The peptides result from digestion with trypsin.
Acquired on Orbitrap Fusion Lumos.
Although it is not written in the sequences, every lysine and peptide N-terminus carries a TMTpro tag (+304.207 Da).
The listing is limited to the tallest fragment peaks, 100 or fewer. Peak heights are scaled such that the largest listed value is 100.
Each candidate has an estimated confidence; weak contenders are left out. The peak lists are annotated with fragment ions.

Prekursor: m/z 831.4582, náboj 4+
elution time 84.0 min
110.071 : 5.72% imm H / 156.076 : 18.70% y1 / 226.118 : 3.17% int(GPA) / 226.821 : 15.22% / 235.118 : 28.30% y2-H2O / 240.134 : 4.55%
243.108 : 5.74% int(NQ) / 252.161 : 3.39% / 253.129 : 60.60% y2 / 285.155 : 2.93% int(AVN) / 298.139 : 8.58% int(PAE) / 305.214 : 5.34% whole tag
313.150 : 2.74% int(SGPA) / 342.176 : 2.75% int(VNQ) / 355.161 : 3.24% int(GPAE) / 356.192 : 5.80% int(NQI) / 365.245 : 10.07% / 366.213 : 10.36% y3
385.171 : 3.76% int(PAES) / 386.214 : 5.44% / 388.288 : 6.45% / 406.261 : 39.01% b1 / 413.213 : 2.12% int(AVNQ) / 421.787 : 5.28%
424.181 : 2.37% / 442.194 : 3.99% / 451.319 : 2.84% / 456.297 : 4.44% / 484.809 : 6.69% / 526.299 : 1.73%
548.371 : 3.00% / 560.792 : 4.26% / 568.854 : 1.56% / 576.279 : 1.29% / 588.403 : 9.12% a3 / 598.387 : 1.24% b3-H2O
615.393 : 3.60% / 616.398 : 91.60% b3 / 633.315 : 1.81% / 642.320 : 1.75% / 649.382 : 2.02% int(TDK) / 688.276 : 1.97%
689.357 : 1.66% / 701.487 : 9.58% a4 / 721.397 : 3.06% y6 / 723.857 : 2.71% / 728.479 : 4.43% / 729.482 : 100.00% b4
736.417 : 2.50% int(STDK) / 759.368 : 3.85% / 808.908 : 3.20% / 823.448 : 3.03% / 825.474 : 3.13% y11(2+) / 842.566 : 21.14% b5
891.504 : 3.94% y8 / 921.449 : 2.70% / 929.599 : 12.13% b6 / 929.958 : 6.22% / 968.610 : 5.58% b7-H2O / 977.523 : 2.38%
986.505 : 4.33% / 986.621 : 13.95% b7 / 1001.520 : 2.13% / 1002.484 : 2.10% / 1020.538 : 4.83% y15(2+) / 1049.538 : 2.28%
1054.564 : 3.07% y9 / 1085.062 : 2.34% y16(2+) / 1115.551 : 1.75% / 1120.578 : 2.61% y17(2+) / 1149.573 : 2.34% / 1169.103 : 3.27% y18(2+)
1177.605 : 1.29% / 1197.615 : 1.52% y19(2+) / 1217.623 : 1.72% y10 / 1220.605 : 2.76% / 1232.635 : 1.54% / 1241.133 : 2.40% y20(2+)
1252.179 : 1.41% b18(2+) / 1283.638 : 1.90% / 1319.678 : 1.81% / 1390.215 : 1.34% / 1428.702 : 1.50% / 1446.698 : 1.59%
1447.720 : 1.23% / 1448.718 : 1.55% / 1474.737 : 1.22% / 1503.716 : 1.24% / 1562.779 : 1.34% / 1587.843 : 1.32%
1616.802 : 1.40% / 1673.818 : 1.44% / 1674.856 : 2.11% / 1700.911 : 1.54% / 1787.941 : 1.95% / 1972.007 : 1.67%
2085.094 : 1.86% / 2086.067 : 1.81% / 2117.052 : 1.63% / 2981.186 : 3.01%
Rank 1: TPLIISGPAESSTDKYYAVNQIIPH
Probability: 99%
Chemical formula: C139[13C]14H242N32[15N]4O45
Calculated mass: 3321.8106 Da
Matched intensity: 74%
Bond coverage: 18 of 24
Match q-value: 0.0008
Observed mass: 3321.804 Da
Peptide ends: one end was not made by the enzyme
Stretches of unproven order: P2-L3, S11-D14, N20-I22